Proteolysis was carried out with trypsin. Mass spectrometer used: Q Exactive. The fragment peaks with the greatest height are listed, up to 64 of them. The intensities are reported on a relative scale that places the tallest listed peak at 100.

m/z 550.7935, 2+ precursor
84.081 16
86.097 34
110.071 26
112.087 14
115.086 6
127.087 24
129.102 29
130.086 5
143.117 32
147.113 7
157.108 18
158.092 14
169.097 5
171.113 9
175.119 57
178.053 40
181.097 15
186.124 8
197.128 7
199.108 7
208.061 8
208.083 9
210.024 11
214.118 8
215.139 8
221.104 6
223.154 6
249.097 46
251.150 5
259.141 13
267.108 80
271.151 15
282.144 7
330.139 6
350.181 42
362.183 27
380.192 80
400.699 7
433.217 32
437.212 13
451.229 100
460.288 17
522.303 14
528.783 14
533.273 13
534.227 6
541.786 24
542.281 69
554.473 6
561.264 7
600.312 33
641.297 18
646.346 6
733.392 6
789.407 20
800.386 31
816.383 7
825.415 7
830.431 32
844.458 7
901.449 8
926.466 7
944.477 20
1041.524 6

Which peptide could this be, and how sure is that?
RNPGSELATR (0.99)

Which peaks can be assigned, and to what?
imm(L/I) 86.097
imm(R-NH3) 112.087
y1-H2O 157.108
y1-NH3 158.092
y1 175.119
y2-NH3 259.141
b2 271.151
y4 460.288
parent-H2O++ 541.786
parent-NH3++ 542.281
b6 641.297
b8 825.415
y8 830.431
b9 926.466
y9 944.477

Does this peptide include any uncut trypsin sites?
1, on the C-terminal side of R1.